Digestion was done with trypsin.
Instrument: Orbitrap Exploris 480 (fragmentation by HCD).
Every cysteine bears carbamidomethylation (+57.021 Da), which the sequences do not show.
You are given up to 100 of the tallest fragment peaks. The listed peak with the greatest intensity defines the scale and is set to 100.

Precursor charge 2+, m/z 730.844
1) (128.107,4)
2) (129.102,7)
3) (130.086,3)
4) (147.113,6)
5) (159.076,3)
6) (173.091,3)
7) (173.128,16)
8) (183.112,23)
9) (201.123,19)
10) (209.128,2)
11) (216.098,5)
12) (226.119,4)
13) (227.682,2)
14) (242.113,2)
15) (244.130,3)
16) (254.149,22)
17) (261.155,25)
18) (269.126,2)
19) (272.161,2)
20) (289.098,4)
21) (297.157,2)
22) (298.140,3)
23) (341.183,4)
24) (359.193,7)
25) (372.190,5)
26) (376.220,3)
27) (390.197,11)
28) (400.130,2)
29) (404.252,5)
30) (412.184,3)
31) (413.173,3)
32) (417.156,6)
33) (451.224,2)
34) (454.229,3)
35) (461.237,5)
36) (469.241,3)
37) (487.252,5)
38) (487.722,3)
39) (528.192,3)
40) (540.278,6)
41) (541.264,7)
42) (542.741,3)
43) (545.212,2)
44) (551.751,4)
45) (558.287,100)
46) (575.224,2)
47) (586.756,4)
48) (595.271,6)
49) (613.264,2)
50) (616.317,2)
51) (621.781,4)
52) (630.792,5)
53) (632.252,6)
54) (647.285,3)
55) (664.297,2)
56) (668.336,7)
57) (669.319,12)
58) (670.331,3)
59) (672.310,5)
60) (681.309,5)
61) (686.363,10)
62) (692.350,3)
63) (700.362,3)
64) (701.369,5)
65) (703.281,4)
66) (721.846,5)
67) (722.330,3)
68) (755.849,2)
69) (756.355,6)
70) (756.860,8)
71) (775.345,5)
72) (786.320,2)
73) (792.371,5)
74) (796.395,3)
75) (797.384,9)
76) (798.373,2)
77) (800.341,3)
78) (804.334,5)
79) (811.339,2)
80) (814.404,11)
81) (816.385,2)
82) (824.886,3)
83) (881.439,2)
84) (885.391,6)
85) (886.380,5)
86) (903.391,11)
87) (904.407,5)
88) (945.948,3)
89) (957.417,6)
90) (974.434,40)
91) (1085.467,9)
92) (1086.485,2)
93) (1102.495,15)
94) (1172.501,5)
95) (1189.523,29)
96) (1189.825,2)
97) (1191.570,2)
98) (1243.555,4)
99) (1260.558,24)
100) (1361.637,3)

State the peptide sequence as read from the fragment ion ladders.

The precursor sits at m/z 730.844 with charge 2+, so the neutral mass is 1459.673 Da.

y ions in order from the C-terminus, measured from water plus a proton (19.018):
y1 147.113: +128.095 = K
y2 261.155: +114.042 = N
y3 390.197: +129.042 = E
y4 461.237: +71.040 = A
y5 558.287: +97.050 = P
y7 814.404: +256.117 = a gap consistent with Q + Q
y8 974.434: +160.030 = C(+57.02)
y9 1102.495: +128.061 = Q
y10 1189.523: +87.028 = S
y11 1260.558: +71.035 = A
The gap from the last y ion to the whole peptide (MH+) is 200.12, which corresponds to a gap consistent with L/I + S, or T + V

Take a proton (1.007) as the start and read the b series from the N-terminus:
b2 201.123: +200.116 = a gap consistent with L/I + S, or T + V
b3 272.161: +71.038 = A
b4 359.193: +87.032 = S
b5 487.252: +128.059 = Q
b6 647.285: +160.033 = C(+57.02)
b7 775.345: +128.060 = Q
b8 903.391: +128.046 = Q

These steps get as far as {200.116}ASQCQQPAENK, leaving the gaps open.

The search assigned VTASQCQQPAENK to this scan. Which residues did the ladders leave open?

200.116 Da is VT, whose residues add up to 200.116.
Calculated mass 1459.673 Da; observed 1459.673 Da.

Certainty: 99%
Labelled peaks: {"y1-H2O": 129.102, "y1-NH3": 130.086, "y1": 147.113, "internal AS": 159.076, "internal TA": 173.091, "a2": 173.128, "b2-H2O": 183.112, "b2": 201.123, "internal SQ": 216.098, "internal QP": 226.119, "y2-NH3": 244.130, "b3-H2O": 254.149, "y2": 261.155, "b3": 272.161, "internal QC": 289.098, "internal QPA": 297.157, "internal PAE": 298.140, "b4-H2O": 341.183, "b4": 359.193, "y3-H2O": 372.190, "y3": 390.197, "internal PAEN": 412.184, "internal QCQ": 417.156, "y4": 461.237, "b5-H2O": 469.241, "b5": 487.252, "y8++": 487.722, "y5-H2O": 540.278, "y5-NH3": 541.264, "y9-H2O++": 542.741, "internal QCQQ": 545.212, "y9++": 551.751, "y5": 558.287, "y10-NH3++": 586.756, "y10++": 595.271, "y11-H2O++": 621.781, "y11++": 630.792, "b6": 647.285, "y6-H2O": 668.336, "y6-NH3": 669.319, "y12-H2O++": 672.310, "y12++": 681.309, "prec-H2O++": 721.846, "prec-NH3++": 722.330, "b7": 775.345, "y7-H2O": 796.395, "y7-NH3": 797.384, "y7": 814.404, "b8-H2O": 885.391, "b8-NH3": 886.380, "b8": 903.391, "y8-NH3": 957.417, "y8": 974.434, "y9-NH3": 1085.467, "y9": 1102.495, "y10-NH3": 1172.501, "y10": 1189.523, "y11-NH3": 1243.555, "y11": 1260.558, "y12": 1361.637}